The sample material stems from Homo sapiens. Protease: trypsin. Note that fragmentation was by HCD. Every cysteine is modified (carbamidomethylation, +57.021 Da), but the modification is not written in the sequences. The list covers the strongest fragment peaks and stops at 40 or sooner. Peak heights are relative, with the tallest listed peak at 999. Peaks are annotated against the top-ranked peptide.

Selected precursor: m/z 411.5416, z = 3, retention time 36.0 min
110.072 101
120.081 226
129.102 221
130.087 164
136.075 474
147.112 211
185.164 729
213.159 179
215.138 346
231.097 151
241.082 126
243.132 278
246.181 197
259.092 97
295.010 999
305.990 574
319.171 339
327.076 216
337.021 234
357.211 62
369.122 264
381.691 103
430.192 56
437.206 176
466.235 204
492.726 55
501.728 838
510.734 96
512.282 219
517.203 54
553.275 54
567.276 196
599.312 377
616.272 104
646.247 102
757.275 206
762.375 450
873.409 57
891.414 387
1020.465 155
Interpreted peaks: 147.112 (y1 +K), 246.181 (y2 +V), 512.282 (y4 +HQ(deam)), 599.312 (y5 +S), 762.375 (y6 +Y), 381.691 (y6^2), 891.414 (y7 +E), 1020.465 (y8 +E), 510.734 (y8^2), 567.276 (y9^2 +L), 213.159 (b2 +VL), 129.102 (y1-H2O), 130.087 (y1-NH3), 357.211 (y3-H2O), 873.409 (y7-H2O), 437.206 (y7-H2O^2), 501.728 (y8-H2O^2), 185.164 (a2), 215.138 (internal LE-CO), 231.097 (internal EE-CO), 241.082 (internal EE-H2O), 243.132 (internal LE), 259.092 (internal EE), 517.203 (internal EYSH), 110.072 (H immonium), 136.075 (Y immonium)
Peptide candidates: {"VLEEYSHQ(deam)VK": "99%"}
Mods: deamidation on Q8
Elemental formula: C55H85N13O19
Monoisotopic mass: 1231.6085 Da
Explained intensity: 64%
Bond coverage: 8 of 9
Precursor neutral mass: 1231.603 Da